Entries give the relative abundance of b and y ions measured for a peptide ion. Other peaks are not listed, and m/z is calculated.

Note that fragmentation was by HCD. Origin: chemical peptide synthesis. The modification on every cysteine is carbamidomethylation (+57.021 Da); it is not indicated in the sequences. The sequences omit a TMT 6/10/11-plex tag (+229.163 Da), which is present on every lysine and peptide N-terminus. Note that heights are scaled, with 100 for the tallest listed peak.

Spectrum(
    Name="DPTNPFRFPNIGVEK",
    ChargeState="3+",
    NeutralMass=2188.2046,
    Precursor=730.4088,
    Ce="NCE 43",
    ms2=[(345.197, 100, "b1"), (376.276, 36, "y1"), (442.250, 4, "b2"), (505.318, 20, "y2"), (529.285, 9, "b7^2+"), (543.298, 10, "b3"), (604.387, 6, "y3"), (657.341, 46, "b4"), (661.408, 25, "y4"), (708.367, 4, "b10^2+"), (754.393, 2, "b5"), (766.943, 5, "y11^2+"), (774.492, 8, "y5"), (793.420, 3, "b12^2+"), (823.964, 2, "y12^2+"), (874.488, 3, "y13^2+"), (888.535, 4, "y6"), (901.462, 4, "b6"), (923.015, 12, "y14^2+"), (985.588, 12, "y7"), (1132.656, 3, "y8")]
)

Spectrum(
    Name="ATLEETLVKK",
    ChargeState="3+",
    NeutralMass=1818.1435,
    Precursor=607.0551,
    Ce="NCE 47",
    ms2=[(301.207, 85, "b1"), (367.270, 5, "y2^2+"), (376.276, 100, "y1"), (402.255, 78, "b2"), (416.805, 6, "y3^2+"), (473.347, 9, "y4^2+"), (515.339, 50, "b3"), (523.871, 7, "y5^2+"), (644.382, 69, "b4"), (652.913, 6, "y7^2+"), (709.455, 6, "y8^2+"), (733.534, 27, "y2"), (773.424, 58, "b5"), (832.602, 13, "y3"), (874.472, 59, "b6"), (945.686, 10, "y4"), (987.556, 31, "b7"), (1046.734, 9, "y5"), (1086.624, 14, "b8"), (1175.776, 6, "y6")]
)

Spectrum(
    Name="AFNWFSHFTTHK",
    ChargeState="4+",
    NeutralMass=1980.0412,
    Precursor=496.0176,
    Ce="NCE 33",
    ms2=[(257.171, 26, "y2^2+"), (301.207, 16, "b1"), (307.695, 8, "y3^2+"), (333.857, 13, "y6^3+"), (358.219, 4, "y4^2+"), (362.868, 11, "y7^3+"), (376.276, 55, "y1"), (411.891, 6, "y8^3+"), (431.753, 28, "y5^2+"), (448.276, 28, "b2"), (473.917, 2, "y9^3+"), (500.282, 31, "y6^2+"), (513.335, 31, "y2"), (543.798, 71, "y7^2+"), (560.282, 6, "b7^2+"), (562.319, 100, "b3"), (614.382, 18, "y3"), (617.333, 39, "y8^2+"), (633.817, 4, "b8^2+"), (684.340, 4, "b9^2+"), (710.372, 6, "y9^2+"), (715.430, 27, "y4"), (734.864, 2, "b10^2+"), (748.398, 35, "b4"), (767.394, 2, "y10^2+"), (862.498, 17, "y5"), (895.466, 3, "b5"), (982.498, 4, "b6")]
)

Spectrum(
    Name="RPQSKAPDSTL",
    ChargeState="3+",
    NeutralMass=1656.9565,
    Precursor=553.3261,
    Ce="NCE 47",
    ms2=[(132.102, 69, "y1"), (193.639, 41, "b1^2+"), (233.150, 65, "y2"), (306.195, 14, "b3^2+"), (320.182, 7, "y3"), (349.711, 7, "b4^2+"), (386.271, 100, "b1"), (483.324, 55, "b2"), (528.340, 28, "b5^2+"), (532.261, 17, "y5"), (563.858, 24, "b6^2+"), (611.383, 14, "b3"), (636.854, 10, "y10^2+"), (669.898, 90, "b8^2+"), (698.415, 69, "b4")]
)

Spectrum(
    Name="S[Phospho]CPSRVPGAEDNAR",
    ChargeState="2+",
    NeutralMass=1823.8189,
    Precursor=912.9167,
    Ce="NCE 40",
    ms2=[(175.119, 61, "y1"), (246.156, 9, "y2"), (360.199, 100, "y3"), (475.226, 20, "y4"), (634.821, 12, "y12^2+"), (732.327, 8, "y7"), (829.380, 54, "y8"), (928.448, 21, "y9"), (1350.607, 8, "b10")]
)